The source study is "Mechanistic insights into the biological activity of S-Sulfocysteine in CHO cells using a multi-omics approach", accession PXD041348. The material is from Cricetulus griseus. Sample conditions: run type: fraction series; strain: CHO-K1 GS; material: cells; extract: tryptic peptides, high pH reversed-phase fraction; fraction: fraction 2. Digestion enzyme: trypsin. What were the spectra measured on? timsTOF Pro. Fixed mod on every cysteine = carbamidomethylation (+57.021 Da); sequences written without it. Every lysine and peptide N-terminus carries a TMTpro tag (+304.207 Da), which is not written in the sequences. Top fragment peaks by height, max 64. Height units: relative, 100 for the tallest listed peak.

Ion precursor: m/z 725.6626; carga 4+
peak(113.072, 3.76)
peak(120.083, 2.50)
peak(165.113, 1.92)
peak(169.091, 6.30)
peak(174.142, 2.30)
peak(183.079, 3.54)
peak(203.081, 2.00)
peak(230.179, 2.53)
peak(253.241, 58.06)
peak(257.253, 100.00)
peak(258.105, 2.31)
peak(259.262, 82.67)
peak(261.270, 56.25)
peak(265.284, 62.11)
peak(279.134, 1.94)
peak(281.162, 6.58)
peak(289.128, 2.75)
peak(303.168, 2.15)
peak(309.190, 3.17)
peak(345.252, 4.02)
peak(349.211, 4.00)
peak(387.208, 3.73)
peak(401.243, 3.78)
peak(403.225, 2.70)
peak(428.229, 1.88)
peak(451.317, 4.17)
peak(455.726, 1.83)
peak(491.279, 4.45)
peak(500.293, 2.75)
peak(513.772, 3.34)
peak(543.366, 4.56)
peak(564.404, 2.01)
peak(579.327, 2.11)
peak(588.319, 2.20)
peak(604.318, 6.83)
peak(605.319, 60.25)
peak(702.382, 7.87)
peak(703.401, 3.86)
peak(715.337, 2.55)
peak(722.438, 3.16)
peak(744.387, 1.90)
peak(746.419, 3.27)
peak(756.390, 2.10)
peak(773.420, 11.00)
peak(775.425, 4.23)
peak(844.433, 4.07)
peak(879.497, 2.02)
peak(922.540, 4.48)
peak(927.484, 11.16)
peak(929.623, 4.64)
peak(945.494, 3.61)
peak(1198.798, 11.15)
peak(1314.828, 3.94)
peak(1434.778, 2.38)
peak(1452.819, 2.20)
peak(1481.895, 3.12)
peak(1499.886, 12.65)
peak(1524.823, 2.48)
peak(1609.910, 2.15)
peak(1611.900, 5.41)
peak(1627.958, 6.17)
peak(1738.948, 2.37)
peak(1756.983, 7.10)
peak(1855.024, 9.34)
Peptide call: GENPAATVVEQGEDITTKK
Match confidence: 99%
Mods: only the fixed ones
Elemental formula: C107[13C]21H214N26[15N]6O42
Theoretical neutral mass: 2898.6120 Da
Mass error: +3.2 ppm
Bonds covered: 12 of 18
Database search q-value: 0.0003
Measured neutral mass: 2898.621 Da
Order taken from the database: G1-E2, G12-D14, T16-K18
Fragment matches: 451.317 is y1, 491.279 is b2, 543.366 is y4 2+, 605.319 is b3, 702.382 is b4, 756.390 is b5-NH3, 773.420 is b5, 844.433 is b6, 927.484 is b7-H2O, 945.494 is b7, 1198.798 is y5, 1481.895 is y8-H2O, 1499.886 is y8, 1609.910 is y9-H2O, 1627.958 is y9, 1756.983 is y10